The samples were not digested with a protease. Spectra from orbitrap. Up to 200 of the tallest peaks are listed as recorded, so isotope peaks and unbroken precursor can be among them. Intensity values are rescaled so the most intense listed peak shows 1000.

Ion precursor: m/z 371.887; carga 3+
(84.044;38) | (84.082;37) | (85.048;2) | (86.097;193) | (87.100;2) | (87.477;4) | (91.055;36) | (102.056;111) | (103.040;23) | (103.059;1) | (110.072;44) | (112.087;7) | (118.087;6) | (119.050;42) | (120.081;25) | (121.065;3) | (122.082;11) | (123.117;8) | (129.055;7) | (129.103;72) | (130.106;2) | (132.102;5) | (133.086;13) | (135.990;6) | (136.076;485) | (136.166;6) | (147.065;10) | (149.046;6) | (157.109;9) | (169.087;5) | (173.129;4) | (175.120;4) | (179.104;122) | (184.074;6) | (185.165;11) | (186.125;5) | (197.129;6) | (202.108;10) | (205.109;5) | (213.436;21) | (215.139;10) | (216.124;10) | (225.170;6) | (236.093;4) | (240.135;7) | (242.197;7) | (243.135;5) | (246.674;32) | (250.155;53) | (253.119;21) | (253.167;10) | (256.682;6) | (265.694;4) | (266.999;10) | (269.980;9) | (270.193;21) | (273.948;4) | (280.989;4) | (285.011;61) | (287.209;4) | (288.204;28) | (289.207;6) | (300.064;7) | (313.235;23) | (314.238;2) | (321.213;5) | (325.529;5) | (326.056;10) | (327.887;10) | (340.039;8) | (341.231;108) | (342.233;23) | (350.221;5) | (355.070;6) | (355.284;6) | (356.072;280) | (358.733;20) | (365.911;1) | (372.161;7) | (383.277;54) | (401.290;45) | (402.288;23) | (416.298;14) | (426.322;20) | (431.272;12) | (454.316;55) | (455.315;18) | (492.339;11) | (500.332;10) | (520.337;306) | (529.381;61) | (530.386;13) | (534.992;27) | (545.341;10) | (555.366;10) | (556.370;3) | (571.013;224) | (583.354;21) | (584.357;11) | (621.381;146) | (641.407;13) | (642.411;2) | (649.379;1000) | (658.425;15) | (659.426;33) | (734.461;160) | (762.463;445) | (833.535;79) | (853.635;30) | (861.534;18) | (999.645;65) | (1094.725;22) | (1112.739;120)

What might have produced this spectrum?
{"RLLHELVYA": 0.99}

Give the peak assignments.
E-H2O immonium (84.044) | E-H2O immonium 13C (85.048) | L/I immonium (86.097) | L/I immonium 13C (87.100) | E immonium (102.056) | E immonium 13C (103.059) | H immonium (110.072) | R-NH3 immonium (112.087) | Y immonium (136.076) | internal-EL-CO (215.139) | a(2) (242.197) | internal-EL (243.135) | y(2) (253.119) | b(2)-NH3 (253.167) | b(2) (270.193) | a(3) (355.284) | b(3) (383.277) | b(7)++ (431.272) | a(4) (492.339) | b(4) (520.337) | a(5) (621.381) | b(5) (649.379) | b(6) (762.463) | a(7) (833.535) | b(7) (861.534)

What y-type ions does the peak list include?
y2.